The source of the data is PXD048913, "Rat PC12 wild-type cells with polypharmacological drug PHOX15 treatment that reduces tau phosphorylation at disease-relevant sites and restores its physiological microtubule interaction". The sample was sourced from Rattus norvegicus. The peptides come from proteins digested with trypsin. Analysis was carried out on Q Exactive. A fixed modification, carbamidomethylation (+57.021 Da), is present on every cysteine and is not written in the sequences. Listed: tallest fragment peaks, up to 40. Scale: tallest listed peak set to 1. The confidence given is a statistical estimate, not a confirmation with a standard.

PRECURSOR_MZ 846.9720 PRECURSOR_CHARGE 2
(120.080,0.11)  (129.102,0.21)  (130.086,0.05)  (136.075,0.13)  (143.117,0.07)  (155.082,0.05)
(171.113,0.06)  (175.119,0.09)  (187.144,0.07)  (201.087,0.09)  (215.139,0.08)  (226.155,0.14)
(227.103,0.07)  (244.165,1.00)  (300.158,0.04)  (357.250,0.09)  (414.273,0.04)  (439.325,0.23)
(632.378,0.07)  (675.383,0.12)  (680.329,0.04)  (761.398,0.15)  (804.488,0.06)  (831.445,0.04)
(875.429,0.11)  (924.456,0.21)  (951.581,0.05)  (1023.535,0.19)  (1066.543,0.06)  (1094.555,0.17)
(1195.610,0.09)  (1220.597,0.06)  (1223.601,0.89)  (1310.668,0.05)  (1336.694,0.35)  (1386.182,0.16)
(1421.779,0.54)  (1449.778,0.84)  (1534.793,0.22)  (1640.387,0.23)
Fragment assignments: [(244.165, "y2 +PK"), (357.250, "y3 +L"), (761.398, "b7"), (924.456, "b8 +Y"), (1023.535, "b9 +V"), (1094.555, "b10 +A"), (1223.601, "b11 +E"), (1336.694, "b12 +I"), (1449.778, "b13 +L"), (129.102, "y1-H2O"), (130.086, "y1-NH3"), (226.155, "y2-H2O"), (1195.610, "a11"), (1421.779, "a13"), (143.117, "int. VA-CO"), (171.113, "int. VA"), (201.087, "int. AE"), (300.158, "int. VAE"), (120.080, "Imm-F"), (136.075, "Imm-Y")]
Suggested sequence: RLSAFGEYVAEILPK
ID confidence: 0.95
PTMs: none
Formula: C79H125N19O22
Precursor error: +2.8 ppm
Explained intensity: 74%
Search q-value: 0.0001
Precursor neutral mass: 1691.929 Da
Residues whose order the peaks leave open: R1-E7, P14-K15